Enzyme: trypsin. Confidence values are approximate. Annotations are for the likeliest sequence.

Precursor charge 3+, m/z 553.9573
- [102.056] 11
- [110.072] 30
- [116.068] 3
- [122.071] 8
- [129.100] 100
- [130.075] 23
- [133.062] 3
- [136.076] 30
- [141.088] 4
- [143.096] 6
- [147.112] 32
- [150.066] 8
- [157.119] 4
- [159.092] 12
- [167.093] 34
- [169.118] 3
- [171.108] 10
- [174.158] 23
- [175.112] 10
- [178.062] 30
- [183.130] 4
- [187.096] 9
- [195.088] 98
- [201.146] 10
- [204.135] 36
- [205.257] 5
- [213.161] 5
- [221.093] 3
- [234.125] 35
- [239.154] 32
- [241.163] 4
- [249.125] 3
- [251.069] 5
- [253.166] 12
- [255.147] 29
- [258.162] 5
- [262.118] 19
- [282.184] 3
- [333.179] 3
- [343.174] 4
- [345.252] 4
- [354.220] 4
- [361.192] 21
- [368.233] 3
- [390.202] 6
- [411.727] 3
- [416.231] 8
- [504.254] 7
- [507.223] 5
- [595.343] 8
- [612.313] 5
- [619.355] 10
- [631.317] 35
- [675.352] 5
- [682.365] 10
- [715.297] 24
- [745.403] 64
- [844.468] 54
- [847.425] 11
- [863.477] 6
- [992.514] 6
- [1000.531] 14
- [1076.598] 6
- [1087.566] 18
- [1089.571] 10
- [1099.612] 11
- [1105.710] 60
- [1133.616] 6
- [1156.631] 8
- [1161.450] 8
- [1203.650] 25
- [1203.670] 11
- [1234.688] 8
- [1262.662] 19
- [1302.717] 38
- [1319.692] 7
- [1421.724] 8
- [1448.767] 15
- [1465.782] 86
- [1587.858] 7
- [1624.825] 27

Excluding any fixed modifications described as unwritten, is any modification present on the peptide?
None.

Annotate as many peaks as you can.
b2 195.088; y13 1465.782; y12 1302.717; y2 204.135; y3^2 167.093; y1 147.112; imm. Y 136.076; imm. H 110.072; y11 1203.650; y13-NH3 1448.767; imm. E 102.056; y8 847.425; b10 1156.631; y4 390.202; y3 333.179

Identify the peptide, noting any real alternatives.
GHYVSLRPFVNGEGK (prob. 0.99)

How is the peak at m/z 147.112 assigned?
m/z 147.112, ion y1, the last residue (K), charge 1+.

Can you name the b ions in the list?
b2 and b10.

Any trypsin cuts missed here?
No missed cleavages.